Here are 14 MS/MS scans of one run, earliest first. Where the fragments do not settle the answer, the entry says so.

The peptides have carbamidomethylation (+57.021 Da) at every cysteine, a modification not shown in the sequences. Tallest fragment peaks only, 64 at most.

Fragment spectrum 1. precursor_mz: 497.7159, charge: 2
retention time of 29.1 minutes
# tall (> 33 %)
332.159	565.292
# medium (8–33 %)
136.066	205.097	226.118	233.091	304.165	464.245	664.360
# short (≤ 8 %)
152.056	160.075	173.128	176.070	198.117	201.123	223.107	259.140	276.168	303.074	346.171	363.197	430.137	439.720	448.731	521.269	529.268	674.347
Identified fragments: y2 276.168 | y3 363.197 | y4 464.245 | y5 565.292 | y6 664.360 | b3 430.137 | y2-NH3 259.140 | y3-NH3 346.171 | b2-H3PO4 233.091 | b3-H3PO4 332.159 | a2 303.074 | parent-H3PO4^2 448.731 | internal VT-CO 173.128 | internal VT 201.123
Proposed peptides: {"S(+79.97)YVTTSTR": 0.99}
Modifications: phosphorylation on S1; Monoisotopic mass: 993.4168 Da; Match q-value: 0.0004; Protein: Vimentin (VIM, P08670); Location: 29-36

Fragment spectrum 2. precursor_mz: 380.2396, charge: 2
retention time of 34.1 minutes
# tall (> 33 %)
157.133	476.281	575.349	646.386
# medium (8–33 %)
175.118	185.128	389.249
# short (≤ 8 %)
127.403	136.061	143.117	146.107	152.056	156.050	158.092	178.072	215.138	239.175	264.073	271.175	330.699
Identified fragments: no ion series assigned
Proposed peptides: none found

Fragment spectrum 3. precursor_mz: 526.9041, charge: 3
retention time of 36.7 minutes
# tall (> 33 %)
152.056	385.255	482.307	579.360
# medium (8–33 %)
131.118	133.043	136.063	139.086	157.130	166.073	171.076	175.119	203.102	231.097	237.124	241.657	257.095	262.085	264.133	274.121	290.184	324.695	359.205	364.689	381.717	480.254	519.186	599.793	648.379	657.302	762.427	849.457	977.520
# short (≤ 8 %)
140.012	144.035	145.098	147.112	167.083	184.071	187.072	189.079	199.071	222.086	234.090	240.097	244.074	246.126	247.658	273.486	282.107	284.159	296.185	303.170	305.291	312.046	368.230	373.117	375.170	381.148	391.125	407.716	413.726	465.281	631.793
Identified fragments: y1 175.119 | y3 385.255 | y4 482.307 | y4^2 241.657 | y5 579.360 | y5^2 290.184 | b2 274.121 | b3 375.170 | y3-NH3 368.230 | y4-NH3 465.281 | y6-H3PO4 648.379 | y6-H3PO4^2 324.695 | y7-H3PO4 762.427 | y7-H3PO4^2 381.717 | y8-H3PO4 849.457 | y9-H3PO4 977.520 | a2 246.126 | internal TE-CO 203.102 | internal TE 231.097 | internal CT-CO 234.090 | internal CT-H2O 244.074 | internal CT 262.085 | internal CTE-H2O 373.117 | internal CTE 391.125 | internal CTEQ 519.186 | imm(C(cam)) 133.043
Proposed peptides: {"ICTEQSNS(+79.97)PPPIR": 0.99}
Modifications: phosphorylation on S8; Monoisotopic mass: 1577.6909 Da; Protein: Tyrosine-protein phosphatase non-receptor type 14 (PTPN14, Q15678); Location: 307-319

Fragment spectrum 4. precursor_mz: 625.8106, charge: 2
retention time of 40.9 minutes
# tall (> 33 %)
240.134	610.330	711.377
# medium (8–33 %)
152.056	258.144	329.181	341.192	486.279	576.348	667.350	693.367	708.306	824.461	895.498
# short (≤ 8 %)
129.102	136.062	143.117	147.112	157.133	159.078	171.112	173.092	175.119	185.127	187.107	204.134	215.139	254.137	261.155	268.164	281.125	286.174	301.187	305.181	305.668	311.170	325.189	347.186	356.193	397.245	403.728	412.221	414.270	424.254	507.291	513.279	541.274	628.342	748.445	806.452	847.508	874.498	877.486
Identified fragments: y1 175.119 | y6 708.306 | b2 159.078 | b3 258.144 | b4 329.181 | y3-H3PO4 341.192 | y5-H3PO4 513.279 | y6-H3PO4 610.330 | y6-H3PO4^2 305.668 | y7-H3PO4 711.377 | y7-H3PO4^2 356.193 | y8-H3PO4 824.461 | y9-H3PO4 895.498 | b3-H2O 240.134 | b4-H2O 311.170 | b5-H2O 424.254 | a4 301.187 | internal VA-CO 143.117 | internal AL-CO 157.133 | internal VA 171.112 | internal TA 173.092 | internal AL 185.127 | internal SV 187.107 | internal LT 215.139 | internal ALT-H2O 268.164 | internal ALT 286.174
Proposed peptides: {"ASVALTPTAPS(+79.97)R": 0.95}
Modifications: phosphorylation on S11; Monoisotopic mass: 1249.6068 Da; Protein: Protein ITPRID2 (ITPRID2, P28290); Location: 1151-1162

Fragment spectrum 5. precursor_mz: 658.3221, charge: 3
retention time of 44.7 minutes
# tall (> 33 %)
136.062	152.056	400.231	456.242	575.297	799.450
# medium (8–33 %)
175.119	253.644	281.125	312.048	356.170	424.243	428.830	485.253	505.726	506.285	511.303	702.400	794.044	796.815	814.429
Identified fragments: y1 175.119 | y4 506.285 | y4^2 253.644 | y6 702.400 | y7 799.450 | y7^2 400.231
Proposed peptides: {"GNNFNHIS(+79.97)PIPPVPHPR": 0.90}
Modifications: phosphorylation on S8; Monoisotopic mass: 1971.9469 Da; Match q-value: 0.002; Protein: Palmdelphin (PALMD, Q9NP74); Location: 314-330

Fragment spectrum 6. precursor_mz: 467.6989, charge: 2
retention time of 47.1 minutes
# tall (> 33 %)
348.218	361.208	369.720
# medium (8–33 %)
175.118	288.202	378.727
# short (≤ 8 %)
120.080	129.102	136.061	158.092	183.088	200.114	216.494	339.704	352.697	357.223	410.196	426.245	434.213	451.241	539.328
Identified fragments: no ion series assigned
Proposed peptides: not identified

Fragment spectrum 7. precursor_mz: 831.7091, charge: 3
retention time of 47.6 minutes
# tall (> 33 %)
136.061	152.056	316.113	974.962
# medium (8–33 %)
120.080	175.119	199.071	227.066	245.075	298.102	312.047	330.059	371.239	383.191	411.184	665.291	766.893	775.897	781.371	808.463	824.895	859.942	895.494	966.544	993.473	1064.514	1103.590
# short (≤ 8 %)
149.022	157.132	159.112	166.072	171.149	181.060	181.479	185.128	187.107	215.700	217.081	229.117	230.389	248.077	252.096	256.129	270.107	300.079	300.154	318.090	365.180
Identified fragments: y1 175.119 | y3 371.239 | y9 993.473 | y10 1064.514 | y15^2 781.371 | b2 245.075 | b3 316.113 | y8-H3PO4 808.463 | y9-H3PO4 895.494 | y11-H3PO4 1103.590 | y16-H3PO4^2 775.897 | b2-H2O 227.066 | b3-H2O 298.102 | b4-H2O 411.184 | a2 217.081 | internal AL-CO 157.132 | internal SV-CO 159.112 | internal AL 185.128 | internal SV 187.107 | internal LD 229.117 | internal ASP 256.129 | internal DDS-H2O 300.079 | internal DAL 300.154 | internal DDS 318.090
Proposed peptides: {"EDALDDSVSSSSVHASPLASS(+79.97)PVR": 0.70, "EDALDDSVSSSSVHASPLAS(+79.97)SPVR": 0.20}
The fragments leave the site open.

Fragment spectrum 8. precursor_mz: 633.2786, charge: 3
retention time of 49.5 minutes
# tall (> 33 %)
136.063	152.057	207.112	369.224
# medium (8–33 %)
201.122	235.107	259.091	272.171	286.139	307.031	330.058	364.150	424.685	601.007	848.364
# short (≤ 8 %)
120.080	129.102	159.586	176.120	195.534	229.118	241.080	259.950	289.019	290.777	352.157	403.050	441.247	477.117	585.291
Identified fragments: y2 272.171 | y3 369.224 | y7 848.364 | y7^2 424.685 | b2 235.107 | b3 364.150 | a2 207.112 | internal EV-CO 201.122 | internal EV 229.118 | internal EE-H2O 241.080 | internal EE 259.091 | imm(F) 120.080
Proposed peptides: {"SFEVEEVETPNST(+79.97)PPR": 0.65, "SFEVEEVETPNS(+79.97)TPPR": 0.20}
The fragments leave the site open.
Protein: Septin-9 (SEPTIN9, Q9UHD8); Location: 30-45

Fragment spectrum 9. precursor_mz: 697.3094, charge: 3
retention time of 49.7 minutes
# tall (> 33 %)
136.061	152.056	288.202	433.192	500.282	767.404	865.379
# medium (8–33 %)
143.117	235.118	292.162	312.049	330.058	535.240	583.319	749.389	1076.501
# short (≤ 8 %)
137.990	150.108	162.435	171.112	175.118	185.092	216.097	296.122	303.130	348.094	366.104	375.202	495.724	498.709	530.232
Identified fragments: y1 175.118 | y2 288.202 | y4 500.282 | y7 865.379 | y7^2 433.192 | y8^2 498.709 | b2 171.112 | y5-H3PO4 583.319 | y5-H3PO4^2 292.162 | y7-H3PO4 767.404 | b9-NH3^2 495.724 | a2 143.117 | internal PS 185.092 | internal SQ 216.097 | internal PH 235.118 | internal SQS 303.130 | internal PST(+79.97)-H2O 348.094 | internal PST(+79.97) 366.104 | internal PHWN 535.240
Proposed peptides: {"GLPHWNSQSSMPST(+79.97)PDLR": 0.85, "something else": 0.15}
Modifications: phosphorylation on T14; Monoisotopic mass: 2088.9088 Da; Protein: FERM domain-containing protein 4A (FRMD4A, Q9P2Q2); Location: 661-678

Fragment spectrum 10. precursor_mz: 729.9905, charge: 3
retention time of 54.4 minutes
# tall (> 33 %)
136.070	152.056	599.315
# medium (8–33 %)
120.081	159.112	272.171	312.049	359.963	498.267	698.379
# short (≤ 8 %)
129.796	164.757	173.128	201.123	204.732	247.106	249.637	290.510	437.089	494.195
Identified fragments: y2 272.171 | y4 498.267 | y4^2 249.637 | y5 599.315 | y6 698.379 | imm(F) 120.081
Proposed peptides: {"YQPLASTAS(+79.97)DNDFVTPEPR": 0.20, "YQPLAS(+79.97)TASDNDFVTPEPR": 0.20, "YQPLAST(+79.97)ASDNDFVTPEPR": 0.10, "Y(+79.97)QPLASTASDNDFVTPEPR": 0.10, "something else": 0.40}
The fragments leave the site open.

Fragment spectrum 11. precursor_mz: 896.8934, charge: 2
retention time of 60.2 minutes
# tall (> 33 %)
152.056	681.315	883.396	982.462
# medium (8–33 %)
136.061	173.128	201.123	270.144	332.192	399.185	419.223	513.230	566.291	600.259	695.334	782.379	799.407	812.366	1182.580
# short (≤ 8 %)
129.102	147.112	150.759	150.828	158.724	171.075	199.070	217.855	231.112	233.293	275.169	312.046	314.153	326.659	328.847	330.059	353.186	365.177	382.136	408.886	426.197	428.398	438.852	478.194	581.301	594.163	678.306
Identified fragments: y1 147.112 | y2 275.169 | y3 332.192 | y4 419.223 | y5 566.291 | y6 681.315 | y7 812.366 | y8 883.396 | y9 982.462 | y11 1182.580 | b2 201.123 | y1-H2O 129.102 | b3-H3PO4 270.144 | b4-H3PO4 399.185 | b5-H3PO4 513.230 | b6-H3PO4 600.259 | a2 173.128
Proposed peptides: {"SIS(+79.97)ENSLVAMDFSGQK": 0.98}
Modifications: phosphorylation on S3; Monoisotopic mass: 1791.7750 Da; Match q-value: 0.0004; Protein: Growth factor receptor-bound protein 14 (GRB14, Q14449); Location: 370-385

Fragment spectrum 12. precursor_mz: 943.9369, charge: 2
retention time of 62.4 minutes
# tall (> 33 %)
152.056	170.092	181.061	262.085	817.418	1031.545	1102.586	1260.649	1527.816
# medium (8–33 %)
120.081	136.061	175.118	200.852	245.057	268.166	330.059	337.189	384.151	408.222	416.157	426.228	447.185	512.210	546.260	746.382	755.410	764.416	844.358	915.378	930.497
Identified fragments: y1 175.118 | y8 844.358 | y9 915.378 | b2 262.085 | b4 416.157 | y6-H3PO4 546.260 | y8-H3PO4 746.382 | y9-H3PO4 817.418 | y10-H3PO4 930.497 | y11-H3PO4 1031.545 | y12-H3PO4 1102.586 | y14-H3PO4 1260.649 | y17-H3PO4 1527.816 | y17-H3PO4^2 764.416 | b2-NH3 245.057 | b5-NH3 512.210 | internal PGL 268.166
Proposed peptides: {"NM(+15.99)PGLSAATLASLGGTSS(+79.97)R": 0.40, "NM(+15.99)PGLSAATLASLGGTS(+79.97)SR": 0.35, "NM(+15.99)PGLSAATLASLGGT(+79.97)SSR": 0.25}
The fragments leave the site open.
Protein: Leucine-rich repeat flightless-interacting protein 1 (LRRFIP1, Q32MZ4); Location: 99-117

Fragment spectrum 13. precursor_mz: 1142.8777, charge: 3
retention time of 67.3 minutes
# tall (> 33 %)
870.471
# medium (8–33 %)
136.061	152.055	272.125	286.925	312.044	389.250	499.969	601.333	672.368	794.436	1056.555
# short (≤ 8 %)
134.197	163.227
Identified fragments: y3 389.250 | y5 601.333 | y6 672.368 | y8 870.471 | y9 1056.555 | internal EAA 272.125
Proposed peptides: {"HNT(+79.97)PSLLEAALTQEASTPDSQVWPTAPDITR": 0.20, "HNTPSLLEAALTQEAST(+79.97)PDSQVWPTAPDITR": 0.15, "HNTPS(+79.97)LLEAALTQEASTPDSQVWPTAPDITR": 0.10, "HNTPSLLEAALTQEASTPDS(+79.97)QVWPTAPDITR": 0.05, "something else": 0.50}
The fragments leave the site open.

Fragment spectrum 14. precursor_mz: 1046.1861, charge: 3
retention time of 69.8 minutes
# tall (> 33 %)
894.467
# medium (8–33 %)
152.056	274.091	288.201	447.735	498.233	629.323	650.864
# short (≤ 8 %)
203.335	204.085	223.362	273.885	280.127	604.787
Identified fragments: y2 288.201 | y5 629.323 | y8 894.467 | y8^2 447.735 | y12^2 650.864
Proposed peptides: {"ASGSFAPISQTPPSFS(+79.97)PPPPLVPPAPEDLR": 0.25, "ASGSFAPISQT(+79.97)PPSFSPPPPLVPPAPEDLR": 0.15, "ASGS(+79.97)FAPISQTPPSFSPPPPLVPPAPEDLR": 0.05, "AS(+79.97)GSFAPISQTPPSFSPPPPLVPPAPEDLR": 0.05, "something else": 0.50}
The fragments leave the site open.

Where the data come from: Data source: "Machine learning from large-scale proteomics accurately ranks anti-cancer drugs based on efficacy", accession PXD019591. The biological material was derived from Homo sapiens. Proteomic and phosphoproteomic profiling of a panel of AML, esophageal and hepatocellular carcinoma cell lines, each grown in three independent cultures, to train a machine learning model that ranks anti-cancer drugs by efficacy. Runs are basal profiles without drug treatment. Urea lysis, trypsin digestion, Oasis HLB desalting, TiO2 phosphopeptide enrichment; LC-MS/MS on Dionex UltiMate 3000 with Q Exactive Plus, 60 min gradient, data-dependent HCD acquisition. Experimental condition: material: cancer cell line. Digestion enzyme: trypsin. Spectra were acquired on Q Exactive Plus.